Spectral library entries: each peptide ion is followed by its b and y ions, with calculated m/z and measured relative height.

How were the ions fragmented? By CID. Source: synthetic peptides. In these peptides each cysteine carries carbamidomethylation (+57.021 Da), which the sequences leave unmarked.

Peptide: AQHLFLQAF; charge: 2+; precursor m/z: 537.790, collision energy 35
    pico m/z 166.086, int. 13.1 = y1
    pico m/z 200.103, int. 1.4 = b2
    pico m/z 237.123, int. 25.7 = y2
    pico m/z 299.161, int. 0.2 = b5 2+
    pico m/z 337.162, int. 2.3 = b3
    pico m/z 355.703, int. 1.5 = b6 2+
    pico m/z 365.182, int. 8.6 = y3
    pico m/z 419.732, int. 10.8 = b7 2+
    pico m/z 438.242, int. 2.2 = y7 2+
    pico m/z 450.246, int. 7.4 = b4
    pico m/z 455.251, int. 100.0 = b8 2+
    pico m/z 478.266, int. 11.6 = y4
    pico m/z 502.272, int. 0.6 = y8 2+
    pico m/z 597.314, int. 16.0 = b5
    pico m/z 625.334, int. 4.9 = y5
    pico m/z 710.398, int. 22.1 = b6
    pico m/z 738.419, int. 1.5 = y6
    pico m/z 838.457, int. 49.6 = b7
    pico m/z 875.477, int. 0.8 = y7
    pico m/z 909.494, int. 25.4 = b8
    pico m/z 1003.536, int. 0.1 = y8

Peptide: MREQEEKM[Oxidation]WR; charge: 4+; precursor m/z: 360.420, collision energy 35
    pico m/z 144.578, int. 2.0 = b2 2+
    pico m/z 175.119, int. 4.7 = y1
    pico m/z 181.103, int. 0.2 = y2 2+
    pico m/z 209.099, int. 1.4 = b3 2+
    pico m/z 254.620, int. 2.1 = y3 2+
    pico m/z 255.795, int. 0.9 = y5 3+
    pico m/z 273.129, int. 4.8 = b4 2+
    pico m/z 288.149, int. 4.5 = b2
    pico m/z 311.148, int. 0.3 = b7 3+
    pico m/z 318.668, int. 5.3 = y4 2+
    pico m/z 337.650, int. 3.8 = b5 2+
    pico m/z 360.160, int. 0.1 = b8 3+
    pico m/z 361.198, int. 0.3 = y2
    pico m/z 383.189, int. 13.6 = y5 2+
    pico m/z 384.510, int. 2.6 = y8 3+
    pico m/z 402.171, int. 0.8 = b6 2+
    pico m/z 417.191, int. 2.8 = b3
    pico m/z 436.544, int. 100.0 = y9 3+
    pico m/z 447.711, int. 14.8 = y6 2+
    pico m/z 466.219, int. 1.8 = b7 2+
    pico m/z 508.234, int. 1.3 = y3
    pico m/z 511.740, int. 1.1 = y7 2+
    pico m/z 545.250, int. 2.1 = b4
    pico m/z 576.261, int. 5.1 = y8 2+
    pico m/z 636.329, int. 0.1 = y4
    pico m/z 654.312, int. 0.1 = y9 2+
    pico m/z 674.293, int. 0.3 = b5
    pico m/z 765.371, int. 0.1 = y5
    pico m/z 803.335, int. 0.4 = b6
    pico m/z 931.430, int. 0.1 = b7

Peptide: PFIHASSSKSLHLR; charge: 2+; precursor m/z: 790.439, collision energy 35
    pico m/z 245.128, int. 9.6 = b2
    pico m/z 288.203, int. 6.6 = y2
    pico m/z 358.213, int. 8.1 = b3
    pico m/z 370.690, int. 0.7 = b7 2+
    pico m/z 414.206, int. 1.1 = b8 2+
    pico m/z 420.756, int. 1.4 = y7 2+
    pico m/z 425.262, int. 13.3 = y3
    pico m/z 464.272, int. 1.2 = y8 2+
    pico m/z 478.253, int. 2.4 = b9 2+
    pico m/z 495.271, int. 15.2 = b4
    pico m/z 507.788, int. 2.5 = y9 2+
    pico m/z 521.769, int. 2.6 = b10 2+
    pico m/z 538.346, int. 19.6 = y4
    pico m/z 543.307, int. 3.2 = y10 2+
    pico m/z 566.309, int. 36.5 = b5
    pico m/z 578.311, int. 2.1 = b11 2+
    pico m/z 611.836, int. 89.4 = y11 2+
    pico m/z 625.378, int. 39.8 = y5
    pico m/z 653.341, int. 14.5 = b6
    pico m/z 668.378, int. 62.4 = y12 2+
    pico m/z 703.383, int. 5.9 = b13 2+
    pico m/z 740.373, int. 14.4 = b7
    pico m/z 741.912, int. 13.9 = y13 2+
    pico m/z 753.473, int. 23.5 = y6
    pico m/z 827.405, int. 9.1 = b8
    pico m/z 840.505, int. 22.0 = y7
    pico m/z 927.537, int. 33.5 = y8
    pico m/z 955.500, int. 17.3 = b9
    pico m/z 1014.569, int. 100.0 = y9
    pico m/z 1042.532, int. 3.6 = b10
    pico m/z 1085.606, int. 92.9 = y10
    pico m/z 1155.616, int. 6.8 = b11
    pico m/z 1222.665, int. 33.9 = y11
    pico m/z 1292.675, int. 6.0 = b12
    pico m/z 1335.749, int. 5.2 = y12
    pico m/z 1405.759, int. 17.3 = b13
    pico m/z 1482.818, int. 0.2 = y13

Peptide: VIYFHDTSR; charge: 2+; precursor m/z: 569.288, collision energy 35
    pico m/z 175.119, int. 1.2 = y1
    pico m/z 213.160, int. 9.5 = b2
    pico m/z 239.616, int. 0.2 = y4 2+
    pico m/z 262.151, int. 1.1 = y2
    pico m/z 308.146, int. 18.2 = y5 2+
    pico m/z 363.199, int. 10.9 = y3
    pico m/z 376.223, int. 9.7 = b3
    pico m/z 381.680, int. 8.4 = y6 2+
    pico m/z 388.192, int. 0.3 = b6 2+
    pico m/z 463.212, int. 100.0 = y7 2+
    pico m/z 478.226, int. 19.1 = y4
    pico m/z 482.232, int. 0.7 = b8 2+
    pico m/z 519.754, int. 18.1 = y8 2+
    pico m/z 523.292, int. 2.9 = b4
    pico m/z 615.284, int. 40.8 = y5
    pico m/z 660.350, int. 6.1 = b5
    pico m/z 762.353, int. 33.3 = y6
    pico m/z 775.377, int. 7.1 = b6
    pico m/z 876.425, int. 1.3 = b7
    pico m/z 925.416, int. 47.4 = y7
    pico m/z 963.457, int. 1.0 = b8
    pico m/z 1038.500, int. 0.6 = y8

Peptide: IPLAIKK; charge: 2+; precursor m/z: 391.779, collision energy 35
    pico m/z 147.113, int. 5.0 = y1
    pico m/z 211.144, int. 10.7 = b2
    pico m/z 275.208, int. 0.7 = y2
    pico m/z 286.710, int. 3.8 = y5 2+
    pico m/z 318.726, int. 0.5 = b6 2+
    pico m/z 324.228, int. 2.6 = b3
    pico m/z 335.237, int. 100.0 = y6 2+
    pico m/z 388.292, int. 0.1 = y3
    pico m/z 395.265, int. 2.0 = b4
    pico m/z 459.329, int. 6.1 = y4
    pico m/z 508.349, int. 3.8 = b5
    pico m/z 572.413, int. 26.6 = y5
    pico m/z 636.444, int. 10.4 = b6
    pico m/z 669.466, int. 33.4 = y6

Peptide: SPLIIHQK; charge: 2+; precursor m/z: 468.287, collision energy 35
    pico m/z 147.113, int. 2.3 = y1
    pico m/z 185.092, int. 11.8 = b2
    pico m/z 263.161, int. 0.4 = y4 2+
    pico m/z 275.171, int. 19.8 = y2
    pico m/z 298.176, int. 45.6 = b3
    pico m/z 319.703, int. 1.0 = y5 2+
    pico m/z 331.205, int. 0.2 = b6 2+
    pico m/z 376.245, int. 32.2 = y6 2+
    pico m/z 395.235, int. 2.5 = b7 2+
    pico m/z 411.260, int. 35.6 = b4
    pico m/z 412.230, int. 38.6 = y3
    pico m/z 424.771, int. 50.2 = y7 2+
    pico m/z 524.344, int. 13.6 = b5
    pico m/z 525.314, int. 100.0 = y4
    pico m/z 638.398, int. 65.3 = y5
    pico m/z 661.403, int. 30.9 = b6
    pico m/z 751.482, int. 43.4 = y6
    pico m/z 789.462, int. 11.9 = b7
    pico m/z 848.535, int. 1.0 = y7

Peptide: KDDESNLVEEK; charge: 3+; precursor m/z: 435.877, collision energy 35
    pico m/z 147.113, int. 2.2 = y1
    pico m/z 180.082, int. 0.1 = b3 2+
    pico m/z 203.103, int. 1.0 = y3 2+
    pico m/z 244.129, int. 2.5 = b2
    pico m/z 252.637, int. 12.5 = y4 2+
    pico m/z 276.155, int. 4.3 = y2
    pico m/z 288.119, int. 2.9 = b5 2+
    pico m/z 309.179, int. 13.7 = y5 2+
    pico m/z 345.140, int. 10.9 = b6 2+
    pico m/z 366.200, int. 8.1 = y6 2+
    pico m/z 401.682, int. 69.3 = b7 2+
    pico m/z 405.198, int. 66.0 = y3
    pico m/z 409.716, int. 6.5 = y7 2+
    pico m/z 451.217, int. 16.3 = b8 2+
    pico m/z 474.238, int. 1.7 = y8 2+
    pico m/z 488.199, int. 8.6 = b4
    pico m/z 504.266, int. 100.0 = y4
    pico m/z 515.738, int. 3.8 = b9 2+
    pico m/z 531.751, int. 1.5 = y9 2+
    pico m/z 575.231, int. 6.1 = b5
    pico m/z 580.259, int. 4.6 = b10 2+
    pico m/z 589.265, int. 2.9 = y10 2+
    pico m/z 617.350, int. 16.6 = y5
    pico m/z 689.274, int. 51.1 = b6
    pico m/z 731.393, int. 3.5 = y6
    pico m/z 802.358, int. 16.2 = b7
    pico m/z 818.425, int. 0.2 = y7
    pico m/z 901.426, int. 0.6 = b8
    pico m/z 947.468, int. 0.1 = y8
    pico m/z 1030.469, int. 0.1 = b9

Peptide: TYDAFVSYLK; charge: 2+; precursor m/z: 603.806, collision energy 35
    pico m/z 260.197, int. 1.6 = y2
    pico m/z 265.118, int. 17.8 = b2
    pico m/z 305.184, int. 0.1 = y5 2+
    pico m/z 378.718, int. 0.2 = y6 2+
    pico m/z 380.145, int. 13.7 = b3
    pico m/z 423.260, int. 8.3 = y3
    pico m/z 451.182, int. 8.5 = b4
    pico m/z 471.750, int. 0.3 = y8 2+
    pico m/z 510.292, int. 19.8 = y4
    pico m/z 553.282, int. 2.9 = y9 2+
    pico m/z 598.251, int. 0.1 = b5
    pico m/z 609.361, int. 12.0 = y5
    pico m/z 697.319, int. 6.9 = b6
    pico m/z 756.429, int. 25.1 = y6
    pico m/z 784.351, int. 3.2 = b7
    pico m/z 827.466, int. 18.9 = y7
    pico m/z 942.493, int. 100.0 = y8
    pico m/z 947.415, int. 1.1 = b8
    pico m/z 1060.499, int. 2.9 = b9
    pico m/z 1105.556, int. 1.5 = y9

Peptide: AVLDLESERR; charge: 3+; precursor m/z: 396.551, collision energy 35
    pico m/z 166.114, int. 0.2 = y2 2+
    pico m/z 171.113, int. 12.7 = b2
    pico m/z 175.119, int. 0.6 = y1
    pico m/z 274.151, int. 0.5 = y4 2+
    pico m/z 284.197, int. 1.5 = b3
    pico m/z 331.220, int. 0.9 = y2
    pico m/z 452.728, int. 9.1 = y7 2+
    pico m/z 460.263, int. 0.2 = y3
    pico m/z 507.267, int. 0.1 = b9 2+
    pico m/z 509.270, int. 100.0 = y8 2+
    pico m/z 512.308, int. 0.3 = b5
    pico m/z 547.295, int. 0.1 = y4
    pico m/z 558.804, int. 1.3 = y9 2+
    pico m/z 641.350, int. 0.1 = b6
    pico m/z 857.425, int. 0.1 = b8

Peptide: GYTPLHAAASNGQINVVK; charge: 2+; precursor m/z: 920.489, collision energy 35
    pico m/z 322.140, int. 1.0 = b3
    pico m/z 345.250, int. 4.0 = y3
    pico m/z 419.193, int. 3.7 = b4
    pico m/z 459.293, int. 9.7 = y4
    pico m/z 485.243, int. 1.1 = b10 2+
    pico m/z 515.288, int. 1.9 = y10 2+
    pico m/z 532.277, int. 4.4 = b5
    pico m/z 542.265, int. 1.5 = b11 2+
    pico m/z 572.377, int. 9.2 = y5
    pico m/z 586.325, int. 0.3 = y12 2+
    pico m/z 654.855, int. 29.2 = y13 2+
    pico m/z 669.336, int. 19.8 = b6
    pico m/z 691.347, int. 4.3 = b14 2+
    pico m/z 700.435, int. 2.9 = y6
    pico m/z 711.397, int. 3.3 = y14 2+
    pico m/z 740.373, int. 36.8 = b7
    pico m/z 748.368, int. 4.2 = b15 2+
    pico m/z 757.457, int. 14.5 = y7
    pico m/z 759.923, int. 100.0 = y15 2+
    pico m/z 797.902, int. 15.4 = b16 2+
    pico m/z 810.447, int. 25.2 = y16 2+
    pico m/z 811.410, int. 23.6 = b8
    pico m/z 847.436, int. 8.1 = b17 2+
    pico m/z 871.500, int. 14.2 = y8
    pico m/z 882.447, int. 26.4 = b9
    pico m/z 891.979, int. 12.6 = y17 2+
    pico m/z 958.532, int. 32.5 = y9
    pico m/z 969.479, int. 6.2 = b10
    pico m/z 1029.569, int. 46.0 = y10
    pico m/z 1083.522, int. 9.5 = b11
    pico m/z 1100.606, int. 66.3 = y11
    pico m/z 1140.543, int. 4.0 = b12
    pico m/z 1171.643, int. 60.0 = y12
    pico m/z 1268.602, int. 7.0 = b13
    pico m/z 1308.702, int. 24.2 = y13
    pico m/z 1381.686, int. 15.3 = b14
    pico m/z 1421.786, int. 2.0 = y14
    pico m/z 1495.729, int. 7.3 = b15
    pico m/z 1518.839, int. 9.1 = y15
    pico m/z 1594.797, int. 15.5 = b16
    pico m/z 1693.866, int. 4.8 = b17